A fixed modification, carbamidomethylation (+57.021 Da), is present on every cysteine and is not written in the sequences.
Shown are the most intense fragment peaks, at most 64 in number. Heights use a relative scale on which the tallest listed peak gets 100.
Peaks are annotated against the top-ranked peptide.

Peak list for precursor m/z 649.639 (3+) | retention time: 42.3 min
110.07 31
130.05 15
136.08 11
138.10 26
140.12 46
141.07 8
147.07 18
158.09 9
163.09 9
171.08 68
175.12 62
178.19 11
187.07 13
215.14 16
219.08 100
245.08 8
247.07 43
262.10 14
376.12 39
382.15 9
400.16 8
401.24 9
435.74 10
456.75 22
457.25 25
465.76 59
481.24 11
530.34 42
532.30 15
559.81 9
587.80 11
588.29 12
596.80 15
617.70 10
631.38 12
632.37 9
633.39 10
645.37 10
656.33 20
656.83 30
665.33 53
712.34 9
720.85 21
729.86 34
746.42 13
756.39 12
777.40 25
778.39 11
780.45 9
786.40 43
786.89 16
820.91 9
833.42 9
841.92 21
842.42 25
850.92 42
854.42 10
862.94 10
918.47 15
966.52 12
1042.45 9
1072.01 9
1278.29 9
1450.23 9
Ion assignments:
- y(1), 175.12
- y(4), 530.34
- y(5), 645.37
- y(6)^2+, 401.24
- y(7)^2+, 465.76
- y(9)^2+, 596.80
- y(10)^2+, 665.33
- y(11)^2+, 729.86
- y(12)^2+, 786.40
- y(13)^2+, 850.92
- b(2), 247.07
- b(3), 376.12
- y(1)-NH3, 158.09
- y(7)-H2O^2+, 456.75
- y(7)-NH3^2+, 457.25
- y(9)-H2O^2+, 587.80
- y(9)-NH3^2+, 588.29
- y(10)-H2O^2+, 656.33
- y(10)-NH3^2+, 656.83
- y(11)-H2O^2+, 720.85
- y(12)-H2O^2+, 777.40
- y(13)-H2O^2+, 841.92
- a(2), 219.08
- DE internal, 245.08
- HFD internal, 400.16
- imm H, 110.07
- y(13)-H2O^2+ isotope, 842.42
Interpretation: DMELEHFDERDK(+28.03)AQR
Assignment confidence: 0.85
Other possibilities: another sequence or form (0.15)
Modifications: dimethylation on K12; Molecular formula: C81H127N25O29S; Bonds covered: 10 of 14; Observed mass: 1945.895 Da; Order not fixed by the main ion series: D1-M2, F7-D8, K12-Q14

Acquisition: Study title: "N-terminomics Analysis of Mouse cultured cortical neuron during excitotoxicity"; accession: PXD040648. The material is from Mus musculus. Sample conditions: strain: C57BL/6; material: primary cortical neurons (embryonic, 7 days in vitro); medium: neurobasal medium with B27; extract: N-terminal peptide enrichment (TAILS); fraction: fraction 2. Digested with trypsin. For these measurements the instrument was LTQ Orbitrap and fragmentation was done by HCD.